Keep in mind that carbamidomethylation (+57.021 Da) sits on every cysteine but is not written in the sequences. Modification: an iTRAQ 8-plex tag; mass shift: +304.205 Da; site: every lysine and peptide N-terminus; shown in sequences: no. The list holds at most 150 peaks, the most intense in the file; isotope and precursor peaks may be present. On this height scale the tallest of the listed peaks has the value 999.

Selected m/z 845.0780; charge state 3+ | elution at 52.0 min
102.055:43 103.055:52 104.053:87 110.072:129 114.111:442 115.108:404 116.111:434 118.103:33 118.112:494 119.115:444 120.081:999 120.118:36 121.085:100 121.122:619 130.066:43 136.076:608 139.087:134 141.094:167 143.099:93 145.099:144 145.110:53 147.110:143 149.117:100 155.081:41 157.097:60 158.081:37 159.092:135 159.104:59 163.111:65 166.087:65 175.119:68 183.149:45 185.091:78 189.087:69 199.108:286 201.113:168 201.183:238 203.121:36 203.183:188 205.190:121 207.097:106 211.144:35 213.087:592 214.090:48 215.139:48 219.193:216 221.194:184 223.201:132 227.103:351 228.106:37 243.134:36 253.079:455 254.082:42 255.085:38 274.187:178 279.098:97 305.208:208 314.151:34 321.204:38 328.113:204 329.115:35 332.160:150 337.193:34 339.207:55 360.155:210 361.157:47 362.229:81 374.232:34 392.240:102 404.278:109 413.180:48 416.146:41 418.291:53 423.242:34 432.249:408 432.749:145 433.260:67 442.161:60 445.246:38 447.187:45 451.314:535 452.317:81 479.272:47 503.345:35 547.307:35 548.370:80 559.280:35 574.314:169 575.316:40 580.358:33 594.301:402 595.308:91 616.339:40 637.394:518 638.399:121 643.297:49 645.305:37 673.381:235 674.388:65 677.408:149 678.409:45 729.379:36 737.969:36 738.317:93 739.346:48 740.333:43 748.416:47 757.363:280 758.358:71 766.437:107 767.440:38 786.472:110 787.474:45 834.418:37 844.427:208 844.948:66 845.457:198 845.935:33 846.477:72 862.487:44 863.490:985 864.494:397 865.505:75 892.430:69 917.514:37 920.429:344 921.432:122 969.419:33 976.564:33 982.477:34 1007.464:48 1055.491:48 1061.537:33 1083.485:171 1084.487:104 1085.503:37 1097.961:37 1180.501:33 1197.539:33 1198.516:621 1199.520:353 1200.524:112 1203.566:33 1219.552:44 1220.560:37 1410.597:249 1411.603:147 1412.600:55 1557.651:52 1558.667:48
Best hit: SSN[Deamidated]YYYDPDFIPEWK, probability 99%
Calculated monoisotopic mass: 2532.2310 Da | Mass error: -7.4 ppm | Bonds covered: 13 of 14 | Protein: Protein mesh (C7M84_003489, A0A423TMW9) | Protein's organism: Penaeus vannamei | Observed mass: 2532.212 Da
Interpreted peaks: imm(E) (102.055) | tag reporter (114.111) | tag reporter (115.108) | tag reporter (116.111) | tag reporter (118.103) | tag reporter (118.112) | tag reporter (119.115) | tag reporter (120.118) | tag reporter (121.122) | imm(Y) (136.076) | imm(W) (159.092) | internal IP-CO (183.149) | internal DP-CO (185.091) | internal PE-CO (199.108) | internal IP (211.144) | internal DP (213.087) | internal DP isotope (214.090) | internal PE (227.103) | internal PE isotope (228.106) | internal N[Deamidated]Y (279.098) | internal DPD (328.113) | internal DPD isotope (329.115) | internal PDF (360.155) | internal PDF isotope (361.157) | b1 (392.240) | internal PEW (413.180) | y4-H2O^2+ (423.242) | y4^2+ (432.249) | y4^2+ isotope (432.749) | internal N[Deamidated]YY (442.161) | y1 (451.314) | y1 isotope (452.317) | b2 (479.272) | b3 (594.301) | b3 isotope (595.308) | y2 (637.394) | y2 isotope (638.399) | b4-H2O (739.346) | b4-NH3 (740.333) | y3-H2O (748.416) | b4 (757.363) | y3 (766.437) | y3 isotope (767.440) | y4 (863.490) | y4 isotope (864.494) | y4 2nd isotope (865.505) | a5 (892.430) | b5 (920.429) | b5 isotope (921.432) | y5 (976.564) | a6 (1055.491) | b6 (1083.485) | b6 isotope (1084.487) | b7-H2O (1180.501) | b7 (1198.516) | b7 isotope (1199.520) | b7 2nd isotope (1200.524) | b9 (1410.597) | b9 isotope (1411.603) | b9 2nd isotope (1412.600) | b10 (1557.651) | b10 isotope (1558.667)

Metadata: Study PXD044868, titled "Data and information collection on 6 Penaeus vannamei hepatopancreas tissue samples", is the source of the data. The analysed material came from Penaeus vannamei. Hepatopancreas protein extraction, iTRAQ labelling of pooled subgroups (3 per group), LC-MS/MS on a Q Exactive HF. Sample details: material: hepatopancreas; treatment: white spot syndrome virus infection; time: 12 h post infection. Digestion protease: trypsin. Note that the instrument was Q Exactive HF.